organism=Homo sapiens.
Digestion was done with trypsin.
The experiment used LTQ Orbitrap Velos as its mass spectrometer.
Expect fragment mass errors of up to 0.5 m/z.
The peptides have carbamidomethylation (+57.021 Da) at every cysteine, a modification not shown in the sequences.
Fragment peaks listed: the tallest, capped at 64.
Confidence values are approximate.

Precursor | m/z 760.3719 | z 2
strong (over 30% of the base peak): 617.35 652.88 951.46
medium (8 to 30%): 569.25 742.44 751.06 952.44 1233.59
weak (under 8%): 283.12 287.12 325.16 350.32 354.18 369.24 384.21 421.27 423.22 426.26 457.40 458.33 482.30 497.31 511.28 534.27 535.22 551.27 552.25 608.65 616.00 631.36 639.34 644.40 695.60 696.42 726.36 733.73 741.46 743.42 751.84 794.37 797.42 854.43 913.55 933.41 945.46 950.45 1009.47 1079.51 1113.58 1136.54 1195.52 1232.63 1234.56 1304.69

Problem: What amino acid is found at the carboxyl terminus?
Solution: R, that is, arginine.

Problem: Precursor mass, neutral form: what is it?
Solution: 1518.729 Da, from (m/z − 1.00728) × 2.

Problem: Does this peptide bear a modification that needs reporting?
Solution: Yes, namely a heavy SILAC label on R15.

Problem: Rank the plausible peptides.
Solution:
1. SQAPGQPGASQWGSR(+6.02) [99%]

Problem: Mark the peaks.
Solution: 287.12 b3, 325.16 y3, 384.21 b4, 423.22 b5-H2O, 511.28 y4, 551.27 b6-H2O, 569.25 b6, 617.35 y12++, 639.34 y5, 652.88 y13++, 726.36 y6, 751.06 precursor-H2O++, 794.37 b9, 854.43 y8, 933.41 y9-H2O, 951.46 y9, 952.44 y9 isotope, 1009.47 b11, 1079.51 y10, 1195.52 b12, 1233.59 y12, 1304.69 y13

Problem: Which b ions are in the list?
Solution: b3, b4, b6, b9, b11 and b12.

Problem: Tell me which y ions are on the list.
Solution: y3, y4, y5, y6, y8, y9, y10, y12 and y13.

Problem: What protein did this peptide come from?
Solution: DAZ-associated protein 1 (DAZAP1, Q96EP5), residues 195 to 209.